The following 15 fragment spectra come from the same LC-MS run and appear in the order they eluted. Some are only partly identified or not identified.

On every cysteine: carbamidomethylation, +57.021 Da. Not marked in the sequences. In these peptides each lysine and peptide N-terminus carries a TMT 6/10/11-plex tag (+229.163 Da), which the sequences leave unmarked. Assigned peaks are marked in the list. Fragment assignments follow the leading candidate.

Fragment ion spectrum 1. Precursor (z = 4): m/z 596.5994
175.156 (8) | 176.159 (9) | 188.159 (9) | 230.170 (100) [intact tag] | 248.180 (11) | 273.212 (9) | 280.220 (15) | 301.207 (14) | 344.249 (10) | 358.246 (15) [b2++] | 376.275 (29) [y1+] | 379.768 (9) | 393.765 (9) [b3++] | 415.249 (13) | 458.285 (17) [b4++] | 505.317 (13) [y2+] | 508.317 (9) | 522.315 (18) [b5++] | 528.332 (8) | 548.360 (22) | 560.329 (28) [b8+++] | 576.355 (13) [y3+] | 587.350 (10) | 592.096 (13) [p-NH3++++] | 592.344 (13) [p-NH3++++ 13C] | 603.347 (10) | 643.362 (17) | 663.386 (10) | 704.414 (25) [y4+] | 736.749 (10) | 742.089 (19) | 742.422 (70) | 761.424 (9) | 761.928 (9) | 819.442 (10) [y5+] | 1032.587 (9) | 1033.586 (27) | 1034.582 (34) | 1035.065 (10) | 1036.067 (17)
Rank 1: KQAEQYKDQAEK selected as M+1 (near certain)
PTMs: only the fixed ones; Explained intensity: 43%; Measured neutral mass: 2382.368 Da (M+1 peak)

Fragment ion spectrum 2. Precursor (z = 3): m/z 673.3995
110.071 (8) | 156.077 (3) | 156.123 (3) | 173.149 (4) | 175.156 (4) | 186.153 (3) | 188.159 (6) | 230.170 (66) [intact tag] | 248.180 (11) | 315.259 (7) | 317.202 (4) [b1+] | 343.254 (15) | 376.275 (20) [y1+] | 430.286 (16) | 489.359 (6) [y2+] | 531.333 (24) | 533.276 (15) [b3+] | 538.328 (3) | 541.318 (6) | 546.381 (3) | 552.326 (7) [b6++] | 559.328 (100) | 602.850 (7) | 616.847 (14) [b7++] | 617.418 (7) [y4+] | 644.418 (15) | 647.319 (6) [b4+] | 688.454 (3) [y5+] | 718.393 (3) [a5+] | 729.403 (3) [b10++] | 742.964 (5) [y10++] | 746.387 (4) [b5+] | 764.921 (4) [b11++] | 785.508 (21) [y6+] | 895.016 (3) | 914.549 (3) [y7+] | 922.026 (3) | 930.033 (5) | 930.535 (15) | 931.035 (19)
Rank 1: STDNVKEPAGALK selected as M+1 (near certain)
PTMs: only the fixed ones; Explained intensity: 41%; Measured neutral mass: 2017.177 Da (M+1 peak)

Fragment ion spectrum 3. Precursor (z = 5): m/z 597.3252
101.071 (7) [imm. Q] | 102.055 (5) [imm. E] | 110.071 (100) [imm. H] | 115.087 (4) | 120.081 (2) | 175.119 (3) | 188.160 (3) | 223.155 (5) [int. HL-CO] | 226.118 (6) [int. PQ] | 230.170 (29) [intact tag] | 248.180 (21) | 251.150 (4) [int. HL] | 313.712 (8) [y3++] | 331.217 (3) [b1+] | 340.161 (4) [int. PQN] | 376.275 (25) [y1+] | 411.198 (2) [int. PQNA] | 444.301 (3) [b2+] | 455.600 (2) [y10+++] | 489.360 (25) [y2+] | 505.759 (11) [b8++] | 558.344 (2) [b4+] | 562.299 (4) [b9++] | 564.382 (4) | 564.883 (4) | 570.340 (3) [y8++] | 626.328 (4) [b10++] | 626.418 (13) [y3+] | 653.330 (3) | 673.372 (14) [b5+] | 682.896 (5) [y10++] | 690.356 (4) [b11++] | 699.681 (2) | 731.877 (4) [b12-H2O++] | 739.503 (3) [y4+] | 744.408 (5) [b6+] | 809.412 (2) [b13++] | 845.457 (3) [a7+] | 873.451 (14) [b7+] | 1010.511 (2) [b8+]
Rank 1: TLGGDAEHLQQTHPQNASQIHLK selected as M+1 (near certain)
PTMs: only the fixed ones; Explained intensity: 88%; Measured neutral mass: 2981.590 Da (M+1 peak)

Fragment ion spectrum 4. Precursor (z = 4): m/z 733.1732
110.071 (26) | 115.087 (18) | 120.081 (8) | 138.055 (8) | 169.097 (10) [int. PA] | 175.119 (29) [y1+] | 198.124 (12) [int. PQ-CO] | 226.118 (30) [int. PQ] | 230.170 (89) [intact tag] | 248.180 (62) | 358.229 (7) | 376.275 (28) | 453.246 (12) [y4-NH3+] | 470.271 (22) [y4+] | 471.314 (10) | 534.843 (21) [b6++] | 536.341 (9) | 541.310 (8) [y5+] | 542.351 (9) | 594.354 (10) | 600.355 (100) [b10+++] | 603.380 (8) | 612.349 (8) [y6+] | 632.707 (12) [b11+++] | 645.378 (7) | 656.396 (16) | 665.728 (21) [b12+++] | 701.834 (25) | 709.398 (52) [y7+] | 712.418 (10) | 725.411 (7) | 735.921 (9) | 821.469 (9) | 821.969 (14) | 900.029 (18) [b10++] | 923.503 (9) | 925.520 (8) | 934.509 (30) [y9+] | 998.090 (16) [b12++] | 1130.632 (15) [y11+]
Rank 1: GVLKPDKEEDPVPQPAAPPTR selected as M+1 (very likely)
PTMs: only the fixed ones; Explained intensity: 61%; Measured neutral mass: 2928.664 Da (M+1 peak)

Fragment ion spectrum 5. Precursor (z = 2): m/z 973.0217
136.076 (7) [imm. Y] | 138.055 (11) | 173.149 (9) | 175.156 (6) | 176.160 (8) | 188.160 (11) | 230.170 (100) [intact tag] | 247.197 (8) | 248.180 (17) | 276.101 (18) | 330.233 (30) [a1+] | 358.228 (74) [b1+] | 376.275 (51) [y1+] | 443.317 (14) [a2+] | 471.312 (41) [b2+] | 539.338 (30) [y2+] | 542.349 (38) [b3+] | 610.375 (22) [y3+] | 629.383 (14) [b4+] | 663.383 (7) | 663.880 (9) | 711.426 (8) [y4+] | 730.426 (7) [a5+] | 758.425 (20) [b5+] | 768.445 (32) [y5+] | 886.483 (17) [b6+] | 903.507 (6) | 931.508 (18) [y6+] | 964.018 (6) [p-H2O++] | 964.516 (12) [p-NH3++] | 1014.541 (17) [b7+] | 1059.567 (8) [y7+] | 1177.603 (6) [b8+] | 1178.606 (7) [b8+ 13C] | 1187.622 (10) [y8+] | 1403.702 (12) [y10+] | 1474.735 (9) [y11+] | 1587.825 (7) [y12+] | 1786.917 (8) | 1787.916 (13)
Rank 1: QLASEQQYGTAYK (near certain)
PTMs: only the fixed ones; Explained intensity: 83%; Measured neutral mass: 1944.029 Da

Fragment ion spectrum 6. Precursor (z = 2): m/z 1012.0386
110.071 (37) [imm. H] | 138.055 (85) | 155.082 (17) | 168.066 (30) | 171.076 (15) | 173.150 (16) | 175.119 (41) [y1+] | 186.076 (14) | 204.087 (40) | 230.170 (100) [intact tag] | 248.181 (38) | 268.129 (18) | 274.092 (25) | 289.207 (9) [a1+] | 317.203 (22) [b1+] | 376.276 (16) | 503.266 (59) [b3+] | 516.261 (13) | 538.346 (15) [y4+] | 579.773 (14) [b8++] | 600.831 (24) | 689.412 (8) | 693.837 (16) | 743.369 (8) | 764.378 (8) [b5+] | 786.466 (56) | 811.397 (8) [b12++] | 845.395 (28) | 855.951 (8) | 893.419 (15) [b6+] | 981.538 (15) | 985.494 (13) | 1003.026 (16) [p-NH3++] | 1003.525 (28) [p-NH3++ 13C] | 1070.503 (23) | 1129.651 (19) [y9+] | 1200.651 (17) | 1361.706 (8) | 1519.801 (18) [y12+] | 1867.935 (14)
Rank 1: SADFNEHQLNVHLLR selected as M+1 (near certain)
PTMs: only the fixed ones; Explained intensity: 42%; Measured neutral mass: 2022.063 Da (M+1 peak)

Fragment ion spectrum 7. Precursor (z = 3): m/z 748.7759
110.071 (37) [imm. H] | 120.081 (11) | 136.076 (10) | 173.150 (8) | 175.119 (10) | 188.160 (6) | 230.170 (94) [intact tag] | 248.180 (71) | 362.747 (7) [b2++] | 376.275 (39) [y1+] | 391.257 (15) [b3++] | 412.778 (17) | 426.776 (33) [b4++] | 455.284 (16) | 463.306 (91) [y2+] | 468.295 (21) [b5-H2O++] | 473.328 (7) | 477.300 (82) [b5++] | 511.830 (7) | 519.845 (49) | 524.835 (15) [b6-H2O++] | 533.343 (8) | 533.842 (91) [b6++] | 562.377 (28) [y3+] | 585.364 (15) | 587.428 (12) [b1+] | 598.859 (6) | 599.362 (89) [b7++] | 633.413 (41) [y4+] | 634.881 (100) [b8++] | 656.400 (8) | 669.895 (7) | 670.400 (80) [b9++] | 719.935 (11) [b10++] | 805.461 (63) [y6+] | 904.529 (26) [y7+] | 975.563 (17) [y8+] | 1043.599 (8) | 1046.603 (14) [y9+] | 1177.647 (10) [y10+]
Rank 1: KHGATIMAAVGDAVSK selected as M+1 (near certain)
PTMs: only the fixed ones; Explained intensity: 79%; Measured neutral mass: 2243.306 Da (M+1 peak)

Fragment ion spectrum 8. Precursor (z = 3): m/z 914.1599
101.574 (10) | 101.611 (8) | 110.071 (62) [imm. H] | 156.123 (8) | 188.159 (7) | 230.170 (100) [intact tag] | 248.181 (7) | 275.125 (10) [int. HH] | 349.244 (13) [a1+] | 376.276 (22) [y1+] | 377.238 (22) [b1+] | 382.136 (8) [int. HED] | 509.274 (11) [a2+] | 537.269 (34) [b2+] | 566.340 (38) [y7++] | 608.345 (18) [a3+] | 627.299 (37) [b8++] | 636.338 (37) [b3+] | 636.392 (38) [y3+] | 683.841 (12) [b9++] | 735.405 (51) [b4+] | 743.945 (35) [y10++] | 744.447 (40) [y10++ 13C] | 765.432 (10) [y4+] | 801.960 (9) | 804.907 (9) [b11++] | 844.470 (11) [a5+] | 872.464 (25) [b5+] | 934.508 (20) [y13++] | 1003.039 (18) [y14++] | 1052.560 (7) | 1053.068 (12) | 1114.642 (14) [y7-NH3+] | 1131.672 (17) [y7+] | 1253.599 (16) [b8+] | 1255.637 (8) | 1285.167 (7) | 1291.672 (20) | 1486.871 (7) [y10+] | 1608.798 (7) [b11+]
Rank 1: FCVVHHEDLIEPLREPYK selected as M+1 (near certain)
PTMs: only the fixed ones; Explained intensity: 88%; Measured neutral mass: 2739.458 Da (M+1 peak)

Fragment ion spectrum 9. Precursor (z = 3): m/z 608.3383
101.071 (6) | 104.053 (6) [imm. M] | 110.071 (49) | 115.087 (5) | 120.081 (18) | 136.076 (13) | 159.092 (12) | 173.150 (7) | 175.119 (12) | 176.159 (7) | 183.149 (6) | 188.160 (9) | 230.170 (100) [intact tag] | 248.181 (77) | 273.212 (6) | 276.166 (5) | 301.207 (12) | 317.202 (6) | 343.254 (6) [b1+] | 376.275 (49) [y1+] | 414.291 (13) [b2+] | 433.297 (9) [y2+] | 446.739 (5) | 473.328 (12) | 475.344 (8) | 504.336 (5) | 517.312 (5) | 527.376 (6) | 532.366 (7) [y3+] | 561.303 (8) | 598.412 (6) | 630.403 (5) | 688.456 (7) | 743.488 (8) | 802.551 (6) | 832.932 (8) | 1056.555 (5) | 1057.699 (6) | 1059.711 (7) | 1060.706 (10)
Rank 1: LAEMDRDVMVGK selected as M+1 (near certain)
PTMs: only the fixed ones; Explained intensity: 34%; Measured neutral mass: 1821.993 Da (M+1 peak)

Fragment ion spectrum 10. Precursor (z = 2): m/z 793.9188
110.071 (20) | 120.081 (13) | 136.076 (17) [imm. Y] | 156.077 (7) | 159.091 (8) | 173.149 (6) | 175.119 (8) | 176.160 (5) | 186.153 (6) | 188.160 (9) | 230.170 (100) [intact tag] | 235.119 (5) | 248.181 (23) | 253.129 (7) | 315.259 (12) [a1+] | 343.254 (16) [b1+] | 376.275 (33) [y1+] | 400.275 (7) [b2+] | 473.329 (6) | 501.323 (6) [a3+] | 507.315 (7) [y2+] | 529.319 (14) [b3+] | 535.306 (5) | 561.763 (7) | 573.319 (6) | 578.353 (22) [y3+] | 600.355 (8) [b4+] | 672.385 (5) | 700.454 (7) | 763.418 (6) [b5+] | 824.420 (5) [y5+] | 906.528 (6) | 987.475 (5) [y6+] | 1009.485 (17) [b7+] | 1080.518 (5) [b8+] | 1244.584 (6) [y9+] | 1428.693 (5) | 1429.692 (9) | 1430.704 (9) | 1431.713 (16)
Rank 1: LGEAYMDAMK (near certain)
PTMs: only the fixed ones; Explained intensity: 59%; Measured neutral mass: 1585.823 Da

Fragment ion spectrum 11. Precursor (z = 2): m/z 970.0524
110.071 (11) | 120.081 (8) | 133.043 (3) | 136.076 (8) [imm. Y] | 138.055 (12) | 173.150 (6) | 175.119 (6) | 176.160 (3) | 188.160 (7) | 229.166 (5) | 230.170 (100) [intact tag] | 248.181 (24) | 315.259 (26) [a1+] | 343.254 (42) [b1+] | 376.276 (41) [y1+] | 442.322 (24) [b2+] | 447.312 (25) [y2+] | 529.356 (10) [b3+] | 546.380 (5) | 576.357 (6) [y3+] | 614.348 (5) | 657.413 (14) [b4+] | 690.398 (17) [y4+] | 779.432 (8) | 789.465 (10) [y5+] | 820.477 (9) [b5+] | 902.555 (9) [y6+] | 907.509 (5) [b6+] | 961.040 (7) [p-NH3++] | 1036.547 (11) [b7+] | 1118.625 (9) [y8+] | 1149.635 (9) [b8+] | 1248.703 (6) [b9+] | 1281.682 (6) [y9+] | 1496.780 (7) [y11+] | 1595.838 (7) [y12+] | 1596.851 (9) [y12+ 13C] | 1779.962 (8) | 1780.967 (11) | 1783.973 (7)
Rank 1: IVSQYSELVNEAK selected as M+1 (near certain)
PTMs: only the fixed ones; Explained intensity: 77%; Measured neutral mass: 1938.090 Da (M+1 peak)

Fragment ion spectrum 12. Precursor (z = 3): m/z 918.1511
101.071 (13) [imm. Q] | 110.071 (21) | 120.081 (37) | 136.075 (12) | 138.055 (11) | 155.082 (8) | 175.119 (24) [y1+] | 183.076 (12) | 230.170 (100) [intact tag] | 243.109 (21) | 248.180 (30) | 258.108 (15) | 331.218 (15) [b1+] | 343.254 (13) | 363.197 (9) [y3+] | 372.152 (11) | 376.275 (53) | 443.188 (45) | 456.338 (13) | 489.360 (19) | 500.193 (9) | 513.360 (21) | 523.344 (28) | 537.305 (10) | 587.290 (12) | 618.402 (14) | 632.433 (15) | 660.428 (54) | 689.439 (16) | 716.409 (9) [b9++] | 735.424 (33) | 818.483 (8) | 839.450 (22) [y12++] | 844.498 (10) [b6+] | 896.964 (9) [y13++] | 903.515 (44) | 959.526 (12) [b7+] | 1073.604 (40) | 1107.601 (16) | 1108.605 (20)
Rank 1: TLTALDDDKWVCQLAAESTR selected as M+1 (very likely)
PTMs: only the fixed ones; Explained intensity: 25%; Measured neutral mass: 2751.431 Da (M+1 peak)

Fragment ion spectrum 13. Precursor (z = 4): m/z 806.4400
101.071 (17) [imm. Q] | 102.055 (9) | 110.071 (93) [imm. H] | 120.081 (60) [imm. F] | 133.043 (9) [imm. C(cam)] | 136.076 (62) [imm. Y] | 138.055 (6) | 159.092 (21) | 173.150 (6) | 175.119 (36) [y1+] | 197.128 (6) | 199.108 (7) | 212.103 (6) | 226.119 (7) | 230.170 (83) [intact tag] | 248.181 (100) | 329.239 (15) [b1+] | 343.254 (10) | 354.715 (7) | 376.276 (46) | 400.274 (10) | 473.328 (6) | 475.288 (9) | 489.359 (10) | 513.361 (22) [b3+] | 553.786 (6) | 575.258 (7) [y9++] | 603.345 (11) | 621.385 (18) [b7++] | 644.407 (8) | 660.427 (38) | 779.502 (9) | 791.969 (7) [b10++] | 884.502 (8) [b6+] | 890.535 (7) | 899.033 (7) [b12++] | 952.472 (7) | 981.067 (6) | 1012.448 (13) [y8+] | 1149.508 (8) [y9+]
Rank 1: VLAQQDKPPFLTYLHSCFQTVDR selected as M+1 (very likely)
PTMs: only the fixed ones; Explained intensity: 56%; Measured neutral mass: 3221.731 Da (M+1 peak)

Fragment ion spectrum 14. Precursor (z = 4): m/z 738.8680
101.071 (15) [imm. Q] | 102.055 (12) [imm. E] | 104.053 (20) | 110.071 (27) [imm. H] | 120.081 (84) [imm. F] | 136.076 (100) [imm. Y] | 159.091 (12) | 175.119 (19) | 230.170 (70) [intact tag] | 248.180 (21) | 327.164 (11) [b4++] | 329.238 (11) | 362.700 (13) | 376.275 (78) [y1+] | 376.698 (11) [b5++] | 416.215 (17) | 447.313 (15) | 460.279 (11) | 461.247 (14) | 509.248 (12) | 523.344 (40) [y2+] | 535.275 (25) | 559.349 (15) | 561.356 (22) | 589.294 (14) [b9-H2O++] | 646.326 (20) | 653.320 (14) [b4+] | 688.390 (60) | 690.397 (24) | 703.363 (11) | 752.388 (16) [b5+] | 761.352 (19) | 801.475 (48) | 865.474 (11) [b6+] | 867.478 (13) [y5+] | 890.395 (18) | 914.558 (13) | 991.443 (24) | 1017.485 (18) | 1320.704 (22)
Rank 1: HGDNVINESYAACFYLESQFK selected as M+2 (likely); else HGDNVLSESYAVCFYLESQFK selected as M+1 (long shot)
The fragments do not clearly separate these candidates.
Measured neutral mass: 2951.443 Da (M+2 peak)

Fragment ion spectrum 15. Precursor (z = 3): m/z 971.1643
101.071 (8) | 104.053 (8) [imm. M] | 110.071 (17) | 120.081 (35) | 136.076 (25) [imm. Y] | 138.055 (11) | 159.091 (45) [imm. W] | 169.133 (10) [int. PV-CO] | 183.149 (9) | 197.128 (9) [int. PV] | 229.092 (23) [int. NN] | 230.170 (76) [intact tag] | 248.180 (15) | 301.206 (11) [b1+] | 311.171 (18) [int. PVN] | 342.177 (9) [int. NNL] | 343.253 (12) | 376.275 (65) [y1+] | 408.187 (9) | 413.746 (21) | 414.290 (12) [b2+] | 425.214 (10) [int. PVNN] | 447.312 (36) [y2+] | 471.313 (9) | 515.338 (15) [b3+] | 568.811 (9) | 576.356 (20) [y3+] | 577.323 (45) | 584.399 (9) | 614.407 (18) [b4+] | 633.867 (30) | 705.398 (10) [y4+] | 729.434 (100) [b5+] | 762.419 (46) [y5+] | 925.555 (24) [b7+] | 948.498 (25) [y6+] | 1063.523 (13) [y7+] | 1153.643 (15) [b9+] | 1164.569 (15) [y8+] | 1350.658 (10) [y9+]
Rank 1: AITVDPVNNLMYWTDWGEEAK selected as M+1 (near certain)
PTMs: only the fixed ones; Explained intensity: 73%; Measured neutral mass: 2910.471 Da (M+1 peak)

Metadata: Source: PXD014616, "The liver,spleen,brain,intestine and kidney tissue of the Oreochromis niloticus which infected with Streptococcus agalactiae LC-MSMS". Derived from Oreochromis niloticus niloticus. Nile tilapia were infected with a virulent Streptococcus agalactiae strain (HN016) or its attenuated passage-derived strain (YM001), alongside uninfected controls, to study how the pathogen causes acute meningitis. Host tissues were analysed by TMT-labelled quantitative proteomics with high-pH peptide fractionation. Tissue lysis in urea/SDS, reduction, alkylation, trypsin digestion, TMT labelling, pooling, high-pH reversed-phase fractionation, then nanoLC C18 with Q Exactive MS/MS (m/z 350-1300). Sample conditions: fraction: 10. The protease used was trypsin. MS instrument: Q Exactive | fragmentation: HCD.